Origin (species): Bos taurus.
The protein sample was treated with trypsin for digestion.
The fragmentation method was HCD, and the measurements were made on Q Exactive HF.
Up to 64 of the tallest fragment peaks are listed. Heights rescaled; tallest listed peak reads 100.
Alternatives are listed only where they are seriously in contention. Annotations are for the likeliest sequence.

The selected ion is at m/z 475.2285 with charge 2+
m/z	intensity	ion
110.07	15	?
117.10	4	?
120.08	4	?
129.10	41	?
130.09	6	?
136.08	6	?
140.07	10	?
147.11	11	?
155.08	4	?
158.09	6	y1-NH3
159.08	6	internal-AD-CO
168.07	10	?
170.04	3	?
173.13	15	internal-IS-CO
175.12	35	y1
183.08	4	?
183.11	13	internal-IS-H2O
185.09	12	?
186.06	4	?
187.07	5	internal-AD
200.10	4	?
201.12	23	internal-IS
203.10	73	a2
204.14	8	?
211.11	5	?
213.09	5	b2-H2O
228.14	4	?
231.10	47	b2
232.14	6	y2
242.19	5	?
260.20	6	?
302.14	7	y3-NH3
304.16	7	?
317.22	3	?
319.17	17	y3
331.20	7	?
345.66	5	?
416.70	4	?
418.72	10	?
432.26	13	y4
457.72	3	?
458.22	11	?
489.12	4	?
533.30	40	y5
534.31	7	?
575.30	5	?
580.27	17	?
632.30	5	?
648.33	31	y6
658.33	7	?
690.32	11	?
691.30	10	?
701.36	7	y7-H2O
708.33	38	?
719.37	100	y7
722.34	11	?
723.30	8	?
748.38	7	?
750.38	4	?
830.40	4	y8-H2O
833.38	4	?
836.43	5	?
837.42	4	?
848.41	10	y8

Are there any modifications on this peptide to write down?
No, nothing to report.

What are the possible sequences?
1. TEADTISGR, probability 0.90

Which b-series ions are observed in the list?
b2.

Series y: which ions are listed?
y1, y2, y3, y4, y5, y6, y7 and y8.